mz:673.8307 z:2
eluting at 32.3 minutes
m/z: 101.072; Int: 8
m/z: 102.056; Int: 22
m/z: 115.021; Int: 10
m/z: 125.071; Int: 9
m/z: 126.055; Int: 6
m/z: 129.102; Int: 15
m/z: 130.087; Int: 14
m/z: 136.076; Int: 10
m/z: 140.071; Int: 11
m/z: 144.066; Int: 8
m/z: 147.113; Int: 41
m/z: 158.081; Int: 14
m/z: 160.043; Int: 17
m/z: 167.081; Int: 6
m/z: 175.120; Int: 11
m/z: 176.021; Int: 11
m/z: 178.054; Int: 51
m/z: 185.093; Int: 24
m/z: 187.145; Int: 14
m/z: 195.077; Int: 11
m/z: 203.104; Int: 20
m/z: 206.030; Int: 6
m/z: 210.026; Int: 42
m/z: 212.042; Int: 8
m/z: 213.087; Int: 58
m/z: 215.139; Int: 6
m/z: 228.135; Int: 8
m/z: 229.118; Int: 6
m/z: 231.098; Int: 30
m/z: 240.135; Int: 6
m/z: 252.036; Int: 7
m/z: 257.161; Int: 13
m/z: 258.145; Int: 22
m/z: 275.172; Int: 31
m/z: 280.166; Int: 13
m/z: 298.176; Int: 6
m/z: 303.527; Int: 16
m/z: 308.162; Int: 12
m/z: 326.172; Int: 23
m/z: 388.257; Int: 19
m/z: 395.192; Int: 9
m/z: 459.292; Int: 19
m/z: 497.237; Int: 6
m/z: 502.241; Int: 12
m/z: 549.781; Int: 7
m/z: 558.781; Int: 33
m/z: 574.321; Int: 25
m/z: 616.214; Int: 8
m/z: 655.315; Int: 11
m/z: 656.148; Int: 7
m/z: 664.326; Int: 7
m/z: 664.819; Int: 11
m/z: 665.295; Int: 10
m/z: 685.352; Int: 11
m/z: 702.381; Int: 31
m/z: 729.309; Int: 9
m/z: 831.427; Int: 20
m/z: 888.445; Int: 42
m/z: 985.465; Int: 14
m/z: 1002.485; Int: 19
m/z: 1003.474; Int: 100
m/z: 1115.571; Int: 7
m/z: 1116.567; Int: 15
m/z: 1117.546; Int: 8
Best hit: ETLN[Deamidated]GEQDAIQK (confidence 95%)
Monoisotopic mass: 1345.6361 Da; Precursor mass error: +7.9 ppm; Share of listed intensity explained: 62%; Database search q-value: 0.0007; Order taken from the database: E1-T2
Peak assignments:
101.072	immonium Q
102.056	a1
129.102	y1-H2O
130.087	y1-NH3
147.113	y1
187.145	internal TL-CO
203.104	a2
213.087	b2-H2O
215.139	internal TL
229.118	internal LN[Deamidated]
231.098	b2
257.161	y2-H2O
258.145	y2-NH3
275.172	y2
326.172	b3-H2O
388.257	y3
459.292	y4
502.241	y9^2
549.781	y10-H2O^2
558.781	y10^2
574.321	y5
664.819	p-H2O^2
685.352	y6-NH3
702.381	y6
831.427	y7
888.445	y8
985.465	y9-H2O
1003.474	y9
1116.567	y10

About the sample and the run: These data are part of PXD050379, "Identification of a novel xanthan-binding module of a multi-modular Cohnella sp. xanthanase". Sample: Cohnella sp. Recorded for this sample: strain: 56 VKM B-36720; genome: JAZDQE000000000; material: culture supernatant (secretome); extract: in-gel tryptic digest. Digestion protease: trypsin. How were the spectra acquired? On Q Exactive HF, using HCD.